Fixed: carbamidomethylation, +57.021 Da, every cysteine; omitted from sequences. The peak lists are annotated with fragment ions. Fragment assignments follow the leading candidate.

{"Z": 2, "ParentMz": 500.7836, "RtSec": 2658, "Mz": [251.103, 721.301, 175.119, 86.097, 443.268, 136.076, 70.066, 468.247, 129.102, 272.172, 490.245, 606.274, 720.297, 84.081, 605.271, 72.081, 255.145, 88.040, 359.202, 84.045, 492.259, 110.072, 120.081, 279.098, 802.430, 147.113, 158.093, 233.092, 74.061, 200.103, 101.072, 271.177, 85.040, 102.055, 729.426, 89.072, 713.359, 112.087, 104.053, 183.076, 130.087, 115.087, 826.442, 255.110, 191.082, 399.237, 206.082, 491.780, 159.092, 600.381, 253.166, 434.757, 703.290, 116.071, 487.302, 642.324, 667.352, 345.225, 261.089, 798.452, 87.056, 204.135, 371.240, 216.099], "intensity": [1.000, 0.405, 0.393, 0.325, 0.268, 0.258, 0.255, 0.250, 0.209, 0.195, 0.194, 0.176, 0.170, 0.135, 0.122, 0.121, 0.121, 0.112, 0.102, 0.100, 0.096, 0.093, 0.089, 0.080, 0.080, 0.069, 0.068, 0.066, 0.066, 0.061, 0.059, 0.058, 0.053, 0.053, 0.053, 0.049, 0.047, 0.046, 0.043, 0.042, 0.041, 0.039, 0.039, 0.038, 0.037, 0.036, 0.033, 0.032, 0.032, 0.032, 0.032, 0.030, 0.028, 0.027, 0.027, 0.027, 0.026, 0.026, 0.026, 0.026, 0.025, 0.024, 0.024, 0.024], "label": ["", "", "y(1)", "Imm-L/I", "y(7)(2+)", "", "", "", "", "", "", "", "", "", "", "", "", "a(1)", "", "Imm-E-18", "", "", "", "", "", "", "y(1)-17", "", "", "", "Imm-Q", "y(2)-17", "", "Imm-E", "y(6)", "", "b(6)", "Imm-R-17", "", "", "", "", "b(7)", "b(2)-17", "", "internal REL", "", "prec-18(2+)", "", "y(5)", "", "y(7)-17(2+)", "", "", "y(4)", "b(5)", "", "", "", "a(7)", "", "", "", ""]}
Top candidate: DRELQALR
Estimated confidence: confident, 99%
PTMs: none | Calculated mass: 999.5461 Da | Precursor error: +6.5 ppm | Backbone bonds with an ion: 7 of 7 | Source protein: Kinesin-like protein KIF1C (KIF1C, O43896) | Order not shown by the fragments: none

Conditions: The origin of the sample is Homo sapiens. Enzymatic digestion was performed using trypsin. Tandem mass spectra were obtained on Q Exactive HF by means of HCD fragmentation.